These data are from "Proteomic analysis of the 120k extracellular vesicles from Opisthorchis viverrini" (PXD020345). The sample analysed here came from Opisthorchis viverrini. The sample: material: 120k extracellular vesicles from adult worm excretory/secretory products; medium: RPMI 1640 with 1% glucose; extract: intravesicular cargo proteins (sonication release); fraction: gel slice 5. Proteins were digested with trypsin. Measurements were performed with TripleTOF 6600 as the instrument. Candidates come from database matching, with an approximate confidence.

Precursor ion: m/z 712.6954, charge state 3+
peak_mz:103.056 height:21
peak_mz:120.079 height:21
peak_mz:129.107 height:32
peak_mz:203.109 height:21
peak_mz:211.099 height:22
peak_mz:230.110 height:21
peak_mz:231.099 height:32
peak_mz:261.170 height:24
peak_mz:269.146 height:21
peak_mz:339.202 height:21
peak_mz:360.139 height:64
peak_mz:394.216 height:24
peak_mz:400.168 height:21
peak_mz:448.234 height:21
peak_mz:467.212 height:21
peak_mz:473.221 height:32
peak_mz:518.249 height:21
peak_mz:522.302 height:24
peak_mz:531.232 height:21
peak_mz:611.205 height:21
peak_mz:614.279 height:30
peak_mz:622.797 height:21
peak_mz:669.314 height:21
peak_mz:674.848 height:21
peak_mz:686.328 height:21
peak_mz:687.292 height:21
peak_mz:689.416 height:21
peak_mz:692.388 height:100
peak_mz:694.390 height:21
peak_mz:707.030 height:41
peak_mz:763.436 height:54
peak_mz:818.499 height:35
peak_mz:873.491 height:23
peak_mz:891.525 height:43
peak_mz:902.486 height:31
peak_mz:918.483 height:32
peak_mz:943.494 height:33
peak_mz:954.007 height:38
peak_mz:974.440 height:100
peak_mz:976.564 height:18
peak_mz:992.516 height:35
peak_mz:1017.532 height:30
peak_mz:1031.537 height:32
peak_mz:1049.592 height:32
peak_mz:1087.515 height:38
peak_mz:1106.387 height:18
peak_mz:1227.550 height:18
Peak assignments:
120.08,F immonium
203.11,a2
230.11,int TQ
231.10,b2
360.14,b3
473.22,b4
522.30,y4
614.28,b11-H2O 2+
692.39,y6
707.03,precursor-NH3 3+
763.44,y7
873.49,y8-H2O
891.53,y8
974.44,b8
992.52,y9
1031.54,y10-H2O
1049.59,y10
1087.52,b9
1227.55,b11-H2O
Best candidate: TEEIKEEDIGTQAGLFEVK
Match confidence: 99%
Formula: C93H150N22O35
Calculated monoisotopic mass: 2135.0634 Da
Precursor mass error: +0.5 ppm
Cleavages seen: 10 of 18
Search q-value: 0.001